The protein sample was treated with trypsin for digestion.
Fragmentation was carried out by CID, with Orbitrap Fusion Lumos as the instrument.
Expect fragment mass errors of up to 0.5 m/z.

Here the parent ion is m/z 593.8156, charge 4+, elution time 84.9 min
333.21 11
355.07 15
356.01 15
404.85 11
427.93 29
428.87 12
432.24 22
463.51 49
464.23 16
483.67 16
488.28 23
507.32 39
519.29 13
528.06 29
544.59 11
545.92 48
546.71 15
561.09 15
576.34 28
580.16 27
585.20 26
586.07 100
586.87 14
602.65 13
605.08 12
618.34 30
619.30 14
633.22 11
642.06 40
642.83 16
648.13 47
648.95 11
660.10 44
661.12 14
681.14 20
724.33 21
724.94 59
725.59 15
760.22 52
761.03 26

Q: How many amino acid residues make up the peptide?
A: The peptide is 20 residues long.

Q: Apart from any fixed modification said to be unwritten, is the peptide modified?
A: Yes. Modification entry: a TMT 6/10/11-plex tag on K14.

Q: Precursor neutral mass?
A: That works out to 2371.233 Da: (m/z − 1.00728) × 4.

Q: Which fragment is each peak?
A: {"y3": 333.21, "y4": 432.24, "y5": 561.09, "y6": 618.34, "y8^2": 545.92, "y10^2": 660.10, "y12^2": 760.22, "y12^3": 507.32, "b8^2": 427.93, "b9^2": 463.51, "b10^2": 528.06, "b11^2": 585.20, "b12^2": 642.06, "y11^2 or b7-NH3": 724.33, "y6 M+1": 619.30}

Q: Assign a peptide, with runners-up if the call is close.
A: {"ARPFPDGLAEDIDK[+229.1629]GEVSAR": "99%"}

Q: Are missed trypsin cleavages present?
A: Missed sites: 1, after K14.